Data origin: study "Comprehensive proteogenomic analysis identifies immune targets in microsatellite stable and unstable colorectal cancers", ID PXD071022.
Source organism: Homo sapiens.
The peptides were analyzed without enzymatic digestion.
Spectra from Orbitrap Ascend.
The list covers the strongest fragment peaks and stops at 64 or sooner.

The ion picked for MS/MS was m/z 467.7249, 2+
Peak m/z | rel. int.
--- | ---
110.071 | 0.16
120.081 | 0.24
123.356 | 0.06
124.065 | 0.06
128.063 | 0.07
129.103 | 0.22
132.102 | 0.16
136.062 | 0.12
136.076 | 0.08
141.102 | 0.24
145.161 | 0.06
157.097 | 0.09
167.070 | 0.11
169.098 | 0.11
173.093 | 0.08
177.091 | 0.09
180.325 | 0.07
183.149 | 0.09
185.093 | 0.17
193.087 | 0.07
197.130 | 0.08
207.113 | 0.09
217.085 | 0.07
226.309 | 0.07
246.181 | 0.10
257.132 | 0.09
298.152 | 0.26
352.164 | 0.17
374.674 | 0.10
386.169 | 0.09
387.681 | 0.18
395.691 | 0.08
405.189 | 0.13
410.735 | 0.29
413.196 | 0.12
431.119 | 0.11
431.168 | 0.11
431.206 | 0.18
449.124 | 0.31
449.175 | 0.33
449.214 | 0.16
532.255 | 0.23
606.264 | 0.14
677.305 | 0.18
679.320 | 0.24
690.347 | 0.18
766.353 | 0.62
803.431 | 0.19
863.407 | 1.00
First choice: APSFSFHAA
ID confidence: 99%
Other contenders: none
Mods: none
Theoretical neutral mass: 933.4345 Da
Error: +0.8 ppm
Intensity explained: 44%
Cleavages seen: 6 of 8
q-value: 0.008
Protein: Dual specificity tyrosine-phosphorylation-regulated kinase 1A (DYRK1A, Q13627)
Position in protein: 18-26
Protein's organism: Homo sapiens
Neutral mass: 933.435 Da
Peak identities: y8+ 863.407, y7+ 766.353, y3+ 298.152, imm. F 120.081, a2+ 141.102, y6+ 679.320, y5+ 532.255, b7++ 387.681, internal-PS 185.093, imm. H 110.071, b2+ 169.098, y7-H2O++ 374.674, internal-PS-CO 157.097